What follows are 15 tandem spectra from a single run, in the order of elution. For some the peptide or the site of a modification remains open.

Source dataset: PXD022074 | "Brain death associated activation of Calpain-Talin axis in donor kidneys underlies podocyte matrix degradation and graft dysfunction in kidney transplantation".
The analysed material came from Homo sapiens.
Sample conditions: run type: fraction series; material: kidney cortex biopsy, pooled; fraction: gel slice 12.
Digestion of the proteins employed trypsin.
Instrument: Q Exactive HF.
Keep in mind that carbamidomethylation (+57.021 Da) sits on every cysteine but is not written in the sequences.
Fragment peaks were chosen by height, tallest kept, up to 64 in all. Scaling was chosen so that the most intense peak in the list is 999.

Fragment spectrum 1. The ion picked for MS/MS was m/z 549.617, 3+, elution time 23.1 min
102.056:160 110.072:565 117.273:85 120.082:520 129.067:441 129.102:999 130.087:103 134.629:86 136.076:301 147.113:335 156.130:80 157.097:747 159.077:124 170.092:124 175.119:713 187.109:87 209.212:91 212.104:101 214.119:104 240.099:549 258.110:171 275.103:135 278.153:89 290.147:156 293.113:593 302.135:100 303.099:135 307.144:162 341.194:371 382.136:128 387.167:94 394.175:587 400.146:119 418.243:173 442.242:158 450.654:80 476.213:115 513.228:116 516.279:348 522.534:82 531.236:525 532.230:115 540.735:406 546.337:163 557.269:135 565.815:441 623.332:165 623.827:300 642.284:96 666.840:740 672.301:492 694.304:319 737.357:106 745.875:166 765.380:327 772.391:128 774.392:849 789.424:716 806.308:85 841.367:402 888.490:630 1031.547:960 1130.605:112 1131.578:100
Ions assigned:
  175.119 y1 +R
  290.147 y2 +D
  418.243 y3 +K
  546.337 y4 +K
  789.424 y6 +NE
  888.490 y7 +V
  1031.547 y8 +E(me)
  516.279 y8²⁺
  1130.605 y9 +V
  565.815 y9²⁺
  623.332 y10²⁺ +D
  666.840 y11²⁺ +S
  745.875 y13²⁺ +GT
  774.392 y14²⁺ +G
  157.097 b2 +VG
  214.119 b3 +G
  772.391 y6-NH3
  737.357 y13-NH3²⁺
  765.380 y14-H2O²⁺
  129.102 a2
  159.077 internal GT
  302.135 internal SDV
  102.056 immonium E
Hits:
  VGGTSDVE(me)VNEKKDR, 0.90
Mods: methylation on E8 | Monoisotopic mass: 1645.8271 Da | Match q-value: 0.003

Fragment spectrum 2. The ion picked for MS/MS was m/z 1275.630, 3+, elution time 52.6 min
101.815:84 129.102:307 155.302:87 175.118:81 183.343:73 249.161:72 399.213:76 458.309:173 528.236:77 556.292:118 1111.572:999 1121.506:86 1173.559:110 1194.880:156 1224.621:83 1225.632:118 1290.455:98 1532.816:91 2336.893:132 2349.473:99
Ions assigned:
  175.118 y1 +R
  458.309 y4 +IGI
  1111.572 y11
  556.292 y11²⁺
Hits:
  IKPGYM(ox)GTAASCYDVQVIDDKGNVLPPGTEGDIGIR at M+2, 0.40
  IKP(ox)GYMGTAASCYDVQVIDDKGNVLPPGTEGDIGIR at M+2, 0.10
  IKPGYM(ox)GTAASCYDVQVIDDKGN(deam)VLPPGTEGDIGIR at M+1, 0.05

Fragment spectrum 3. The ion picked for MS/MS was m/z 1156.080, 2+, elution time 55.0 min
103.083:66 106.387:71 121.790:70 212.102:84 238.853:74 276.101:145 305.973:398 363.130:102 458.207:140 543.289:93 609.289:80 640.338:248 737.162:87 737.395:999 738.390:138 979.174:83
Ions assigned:
  543.289 y5
  640.338 y6 +P
  737.395 y7 +P
  276.101 b2 +M(ox)Q
  363.130 b3 +S
  212.102 b2-CH4SO
  458.207 b4-H2O
Hits:
  M(ox)QSLQPVVSCGWLAPPPNGQK at M+1, 0.90
Mods: oxidation on M1 | Monoisotopic mass: 2309.1297 Da | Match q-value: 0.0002

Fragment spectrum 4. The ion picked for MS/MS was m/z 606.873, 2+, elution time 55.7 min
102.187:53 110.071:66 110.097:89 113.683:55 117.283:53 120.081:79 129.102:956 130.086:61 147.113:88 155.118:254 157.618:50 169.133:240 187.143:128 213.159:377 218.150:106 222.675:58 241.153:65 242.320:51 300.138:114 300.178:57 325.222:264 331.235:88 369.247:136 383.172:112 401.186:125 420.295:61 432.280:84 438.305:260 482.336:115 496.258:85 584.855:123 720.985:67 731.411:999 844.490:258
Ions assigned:
  147.113 y1 +K
  218.150 y2 +A
  331.235 y3 +I
  432.280 y4 +T
  731.411 y7 +PAM
  844.490 y8 +I
  241.153 b2 +(+26)-TL
  369.247 b3 +K
  482.336 b4 +I
  129.102 y1-H2O
  130.086 y1-NH3
  213.159 a2
  300.138 internal PAM
  401.186 internal PAMT
Hits:
  (+26)-TLKIPAMTIAK, 0.90
Mods: an acetaldehyde adduct on the N-terminus | Monoisotopic mass: 1211.7312 Da | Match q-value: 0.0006

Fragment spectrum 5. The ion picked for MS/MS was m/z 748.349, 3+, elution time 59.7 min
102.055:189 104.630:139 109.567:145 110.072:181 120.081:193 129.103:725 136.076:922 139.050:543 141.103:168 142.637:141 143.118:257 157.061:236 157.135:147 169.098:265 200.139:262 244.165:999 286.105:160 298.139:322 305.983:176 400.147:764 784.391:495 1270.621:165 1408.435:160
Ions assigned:
  244.165 y2 +PK
  1270.621 y10
  157.061 b2 +(ac)-GG
  286.105 b3 +E
  400.147 b4 +N
  129.103 y1-H2O
  139.050 b2-H2O
  141.103 internal PA-CO
  169.098 internal PA
  298.139 internal PAE
  102.055 immonium E
  110.072 immonium H
  120.081 immonium F
  136.076 immonium Y
Hits:
  (ac)-GGENIYPAELEDFFHTHPK, 0.35

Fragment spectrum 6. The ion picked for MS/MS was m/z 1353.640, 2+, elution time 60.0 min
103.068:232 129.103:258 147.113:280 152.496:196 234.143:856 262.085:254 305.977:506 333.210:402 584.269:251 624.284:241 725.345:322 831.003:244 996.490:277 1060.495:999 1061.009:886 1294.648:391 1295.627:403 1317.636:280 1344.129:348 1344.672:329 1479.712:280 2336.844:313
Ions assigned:
  147.113 y1 +K
  234.143 y2 +S
  333.210 y3 +V
  624.284 y5 +CM
  725.345 y6 +T
  996.490 y9 +TGL
  1060.495 y18²⁺
  1317.636 y23²⁺
  1294.648 b11
  1479.712 b13 +GQ
  129.103 y1-H2O
  1344.129 precursor-H2O²⁺
  262.085 internal TC
Hits:
  AQTGLDIREFYGQTETGLTCMVSK at M+1, 0.80

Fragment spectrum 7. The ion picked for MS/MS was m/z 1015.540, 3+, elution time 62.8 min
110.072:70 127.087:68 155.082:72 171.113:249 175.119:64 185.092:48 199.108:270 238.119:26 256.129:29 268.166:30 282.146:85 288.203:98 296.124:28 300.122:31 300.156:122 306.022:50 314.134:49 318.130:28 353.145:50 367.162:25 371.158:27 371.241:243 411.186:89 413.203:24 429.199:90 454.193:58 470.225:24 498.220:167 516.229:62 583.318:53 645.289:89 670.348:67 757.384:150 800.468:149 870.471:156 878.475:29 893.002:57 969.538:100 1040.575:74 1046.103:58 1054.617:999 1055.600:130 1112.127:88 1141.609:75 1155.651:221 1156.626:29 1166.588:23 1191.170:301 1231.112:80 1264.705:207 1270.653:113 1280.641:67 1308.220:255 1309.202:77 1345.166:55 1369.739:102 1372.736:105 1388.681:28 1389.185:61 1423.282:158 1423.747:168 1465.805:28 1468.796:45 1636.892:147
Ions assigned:
  175.119 y1 +R
  371.241 y3 +PV
  670.348 y6 +SPD
  757.384 y7 +S
  870.471 y8 +I
  969.538 y9 +V
  1040.575 y10 +A
  1141.609 y11 +T
  1270.653 y12 +E
  1369.739 y13 +V
  1468.796 y14 +V
  1636.892 y16 +PA
  171.113 b2 +IG
  268.166 b3 +P
  296.124 internal PSE-H2O
  300.122 internal SPD
  314.134 internal PSE
  371.158 internal GPSE
  413.203 internal PSEV
  110.072 immonium H
Hits:
  IGPSEVENALMKHPAVVETAVISSPDPVR at M+2, 0.95
Mods: none | Monoisotopic mass: 3041.5856 Da | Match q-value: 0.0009

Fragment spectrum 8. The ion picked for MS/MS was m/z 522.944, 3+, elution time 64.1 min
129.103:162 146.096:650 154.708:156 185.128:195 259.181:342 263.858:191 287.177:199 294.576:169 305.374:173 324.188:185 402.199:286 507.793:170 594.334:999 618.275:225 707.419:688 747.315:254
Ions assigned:
  594.334 y5
  707.419 y6 +L
  287.177 b2 +(+26)-IF
  402.199 b3 +D
  618.275 b5 +SE
  747.315 b6 +E
  259.181 a2
  185.128 internal LA
Hits:
  (+26)-IFDSEEILAGYKR, 0.90
Mods: an acetaldehyde adduct on the N-terminus | Monoisotopic mass: 1565.8090 Da | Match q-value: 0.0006

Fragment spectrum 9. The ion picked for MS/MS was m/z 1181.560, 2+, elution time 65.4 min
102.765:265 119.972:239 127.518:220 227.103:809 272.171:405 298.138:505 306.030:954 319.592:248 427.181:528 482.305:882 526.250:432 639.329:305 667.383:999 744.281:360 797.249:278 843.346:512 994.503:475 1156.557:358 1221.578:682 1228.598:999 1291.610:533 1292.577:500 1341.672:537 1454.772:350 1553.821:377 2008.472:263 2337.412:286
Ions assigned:
  272.171 y2 +PR
  482.305 y4 +PL
  667.383 y6 +GQ
  1292.577 y11
  744.281 b7
  843.346 b8 +V
  1341.672 y12-CH4SO
  1553.821 y14-CH4SO
  298.138 internal PEA
  427.181 internal PEAE
  526.250 internal PEAEV
  639.329 internal PEAEVL
Hits:
  AMDPEAEVLLAYEM(ox)N(deam)GQPLPR at M+1, 0.85
Mods: oxidation on M14 and deamidation on N15 | Monoisotopic mass: 2360.1028 Da

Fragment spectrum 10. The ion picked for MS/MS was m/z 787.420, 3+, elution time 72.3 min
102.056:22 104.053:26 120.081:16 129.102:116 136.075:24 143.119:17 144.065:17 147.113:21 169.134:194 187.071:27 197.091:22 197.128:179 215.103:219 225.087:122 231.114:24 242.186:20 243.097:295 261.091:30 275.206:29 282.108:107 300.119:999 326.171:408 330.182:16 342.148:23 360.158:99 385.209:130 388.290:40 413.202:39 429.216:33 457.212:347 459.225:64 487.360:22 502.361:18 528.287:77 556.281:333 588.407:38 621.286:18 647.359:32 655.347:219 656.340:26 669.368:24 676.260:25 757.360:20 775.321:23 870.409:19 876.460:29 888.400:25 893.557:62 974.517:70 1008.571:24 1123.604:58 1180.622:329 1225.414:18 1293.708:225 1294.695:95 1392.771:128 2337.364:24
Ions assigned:
  147.113 y1 +K
  275.206 y2 +K
  388.290 y3 +L
  487.360 y4 +V
  588.407 y5 +T
  893.557 y8 +SAF
  1008.571 y9 +D
  1123.604 y10 +D
  1293.708 y12 +IG
  647.359 y12²⁺
  1392.771 y13 +V
  876.460 y16²⁺ +EMV
  974.517 y18²⁺ +PV
  243.097 b2 +(ac)-AE
  300.119 b3 +G
  413.202 b4 +I
  1180.622 b11
  129.102 y1-H2O
  225.087 b2-H2O
  282.108 b3-H2O
  215.103 a2
  385.209 a4
  169.134 internal PV-CO
  187.071 internal EG
  197.128 internal PV
  231.114 internal MV
  242.186 internal LK
  261.091 internal EM
  326.171 internal PVE
  330.182 internal MVV
  342.148 internal VEM-H2O
  360.158 internal VEM
  457.212 internal PVEM
  459.225 internal VEMV
  556.281 internal PVEMV
  655.347 internal PVEMVV
  102.056 immonium E
  104.053 immonium M
  120.081 immonium F
Hits:
  (ac)-AEGIPVEMVVIGDDSAFTVLKK, 0.85
Mods: acetylation on the N-terminus | Monoisotopic mass: 2359.2345 Da | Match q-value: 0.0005

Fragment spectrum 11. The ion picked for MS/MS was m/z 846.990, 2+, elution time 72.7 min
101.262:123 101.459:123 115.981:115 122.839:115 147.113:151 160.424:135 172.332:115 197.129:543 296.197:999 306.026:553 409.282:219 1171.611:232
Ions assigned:
  147.113 y1 +K
  1171.611 y11
  197.129 b2 +(+26)-LG
  296.197 b3 +V
  409.282 b4 +L
Hits:
  (+26)-LGVLIDLAHVSVATMK, 0.40

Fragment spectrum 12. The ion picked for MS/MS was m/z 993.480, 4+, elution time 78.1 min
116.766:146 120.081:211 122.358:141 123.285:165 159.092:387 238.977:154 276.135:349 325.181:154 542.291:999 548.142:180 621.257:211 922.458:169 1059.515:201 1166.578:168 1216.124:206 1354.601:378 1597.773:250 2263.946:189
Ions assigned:
  542.291 y6
  1597.773 y15
  922.458 y17²⁺ +VF
  621.257 b12²⁺
  1354.601 b13 +I
  120.081 immonium F
  159.092 immonium W
Hits:
  EEVSSHTSPETGIWVTLGSEVFDVTEFVDLHPGGPSK at M+1, 0.60

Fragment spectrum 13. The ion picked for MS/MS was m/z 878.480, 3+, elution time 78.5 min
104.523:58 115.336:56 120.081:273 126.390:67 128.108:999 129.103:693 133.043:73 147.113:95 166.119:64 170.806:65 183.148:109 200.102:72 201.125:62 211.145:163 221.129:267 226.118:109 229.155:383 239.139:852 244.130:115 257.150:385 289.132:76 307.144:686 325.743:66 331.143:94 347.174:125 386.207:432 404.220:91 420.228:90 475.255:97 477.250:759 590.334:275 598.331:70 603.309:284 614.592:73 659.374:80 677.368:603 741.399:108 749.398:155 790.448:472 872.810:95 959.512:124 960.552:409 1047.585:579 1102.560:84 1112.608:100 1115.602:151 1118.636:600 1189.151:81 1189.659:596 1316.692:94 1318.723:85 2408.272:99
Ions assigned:
  147.113 y1 +K
  307.144 y2 +C
  420.228 y3 +L
  477.250 y4 +G
  590.334 y5 +I
  677.368 y6 +S
  790.448 y7 +L
  960.552 y9 +GL
  1047.585 y10 +S
  1118.636 y11 +A
  1189.659 y12 +A
  659.374 y13²⁺ +K
  959.512 y18²⁺
  1115.602 y21²⁺ +AQL
  1189.151 y22²⁺ +F
  257.150 b2 +(ac)-LT
  404.220 b3 +F
  475.255 b4 +A
  603.309 b5 +Q
  1102.560 b9
  1316.692 b11 +VD
  129.103 y1-H2O
  289.132 y2-H2O
  239.139 b2-H2O
  386.207 b3-H2O
  749.398 b13-H2O²⁺
  128.108 a1
  229.155 a2
  872.810 precursor-NH3³⁺
  200.102 internal AQ
  201.125 internal LS
  244.130 internal DK
  331.143 internal GLC
  347.174 internal FAQ
  120.081 immonium F
  133.043 immonium C(cam)
Hits:
  (ac)-LTFAQLKEEVDKAASGLLSIGLCK, 0.85
Mods: acetylation on the N-terminus | Monoisotopic mass: 2632.4146 Da | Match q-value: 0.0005

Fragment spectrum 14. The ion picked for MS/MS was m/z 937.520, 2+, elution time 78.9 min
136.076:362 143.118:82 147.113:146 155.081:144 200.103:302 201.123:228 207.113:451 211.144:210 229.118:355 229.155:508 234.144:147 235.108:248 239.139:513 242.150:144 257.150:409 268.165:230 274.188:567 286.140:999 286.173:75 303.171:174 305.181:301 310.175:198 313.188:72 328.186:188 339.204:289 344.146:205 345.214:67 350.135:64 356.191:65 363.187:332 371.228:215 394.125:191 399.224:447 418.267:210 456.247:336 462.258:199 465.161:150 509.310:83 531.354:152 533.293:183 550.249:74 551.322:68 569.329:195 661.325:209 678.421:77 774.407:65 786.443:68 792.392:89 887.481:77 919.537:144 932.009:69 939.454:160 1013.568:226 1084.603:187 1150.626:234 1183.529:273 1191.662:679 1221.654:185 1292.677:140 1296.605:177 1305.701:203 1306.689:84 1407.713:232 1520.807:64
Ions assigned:
  147.113 y1 +K
  234.144 y2 +S
  305.181 y3 +A
  418.267 y4 +I
  531.354 y5 +I
  678.421 y6 +F
  1191.662 y11
  1305.701 y12 +N
  257.150 b2 +(ac)-TL
  328.186 b3 +A
  456.247 b4 +Q
  569.329 b5 +L
  239.139 b2-H2O
  310.175 b3-H2O
  551.322 b5-H2O
  229.155 a2
  313.188 internal LAQ
  356.191 internal QLN
Hits:
  (ac)-TLAQLNPESSLFIIASK, 0.85
Mods: acetylation on the N-terminus | Monoisotopic mass: 1873.0197 Da | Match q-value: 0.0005

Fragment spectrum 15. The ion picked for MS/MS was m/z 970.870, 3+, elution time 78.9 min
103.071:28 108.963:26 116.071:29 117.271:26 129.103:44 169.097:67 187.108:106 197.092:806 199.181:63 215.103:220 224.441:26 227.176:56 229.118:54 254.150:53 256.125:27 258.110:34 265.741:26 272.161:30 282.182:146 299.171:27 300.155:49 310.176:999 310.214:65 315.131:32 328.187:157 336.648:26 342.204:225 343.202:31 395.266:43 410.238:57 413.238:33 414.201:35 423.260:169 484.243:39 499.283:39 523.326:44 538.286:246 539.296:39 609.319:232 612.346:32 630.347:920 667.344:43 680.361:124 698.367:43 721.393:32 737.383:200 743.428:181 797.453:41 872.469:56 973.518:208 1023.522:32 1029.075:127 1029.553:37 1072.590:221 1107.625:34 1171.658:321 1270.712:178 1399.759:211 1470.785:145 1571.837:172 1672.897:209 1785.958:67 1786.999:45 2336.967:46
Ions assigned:
  630.347 y5
  743.428 y6 +I
  872.469 y7 +E
  973.518 y8 +T
  1072.590 y9 +V
  1171.658 y10 +V
  1270.712 y11 +V
  1399.759 y12 +E
  1470.785 y13 +A
  1571.837 y14 +T
  1672.897 y15 +T
  1785.958 y16 +L
  1029.075 y19²⁺ +ASL
  215.103 b2 +(ac)-TA
  328.187 b3 +L
  698.367 b7
  129.103 y1-H2O
  612.346 y5-H2O
  197.092 b2-H2O
  310.176 b3-H2O
  423.260 b4-H2O
  538.286 b5-H2O
  609.319 b6-H2O
  680.361 b7-H2O
  737.383 b8-H2O
  1107.625 b12-H2O
  116.071 a1
  187.108 a2
  199.181 internal LL-CO
  227.176 internal LL
  229.118 internal LD
  254.150 internal ASL-H2O
  258.110 internal DAA
  272.161 internal ASL
  299.171 internal AAGV
  300.155 internal LDA
  315.131 internal DAAG
  342.204 internal LLD
  413.238 internal ALLD
Hits:
  (ac)-TALLDAAGVASLLTTAEVVVTEIPKEEK, 0.75